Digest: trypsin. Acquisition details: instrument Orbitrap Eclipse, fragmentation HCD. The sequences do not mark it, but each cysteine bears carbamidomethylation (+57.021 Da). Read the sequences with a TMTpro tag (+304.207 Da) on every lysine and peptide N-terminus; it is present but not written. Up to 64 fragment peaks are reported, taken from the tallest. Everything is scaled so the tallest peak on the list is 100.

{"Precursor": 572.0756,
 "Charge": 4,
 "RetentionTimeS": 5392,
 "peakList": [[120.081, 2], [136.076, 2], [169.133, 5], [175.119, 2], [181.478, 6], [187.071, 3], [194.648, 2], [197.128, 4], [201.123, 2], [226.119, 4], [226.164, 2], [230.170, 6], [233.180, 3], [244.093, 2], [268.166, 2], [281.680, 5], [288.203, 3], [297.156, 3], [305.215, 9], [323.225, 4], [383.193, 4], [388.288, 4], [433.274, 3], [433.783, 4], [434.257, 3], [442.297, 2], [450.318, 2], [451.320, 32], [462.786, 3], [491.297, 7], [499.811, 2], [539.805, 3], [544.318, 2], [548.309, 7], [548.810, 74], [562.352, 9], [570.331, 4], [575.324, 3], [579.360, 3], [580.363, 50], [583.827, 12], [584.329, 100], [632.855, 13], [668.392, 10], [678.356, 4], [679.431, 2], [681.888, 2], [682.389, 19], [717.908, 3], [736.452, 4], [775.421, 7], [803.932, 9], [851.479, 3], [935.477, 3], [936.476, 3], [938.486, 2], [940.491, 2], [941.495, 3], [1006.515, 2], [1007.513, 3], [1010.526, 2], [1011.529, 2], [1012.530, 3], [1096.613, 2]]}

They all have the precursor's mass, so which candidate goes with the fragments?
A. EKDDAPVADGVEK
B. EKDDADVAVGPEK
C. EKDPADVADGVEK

EKDDAPVADGVEK, choice A. The b and y ion matches total 17 for A, 9 for B and 14 for C.

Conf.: 99%
Interpreted peaks: int(PV-28) at 169.133; int(DA) at 187.071; int(PV) at 197.128; y1^2 at 226.164; int(ADG) at 244.093; int(APV) at 268.166; y2-18^2 at 281.680; cleaved tag at 305.215; int(DAPV) at 383.193; b2^2 at 433.783; b1 at 434.257; y1 at 451.320; b3^2 at 491.297; b4-18^2 at 539.805; b4^2 at 548.810; y2-18 at 562.352; b5-18^2 at 575.324; y2 at 580.363; b5^2 at 584.329; b6^2 at 632.855; y3 at 679.431; b7^2 at 682.389; b8^2 at 717.908; y4 at 736.452; b9^2 at 775.421; b10^2 at 803.932; y5 at 851.479; b4 at 1096.613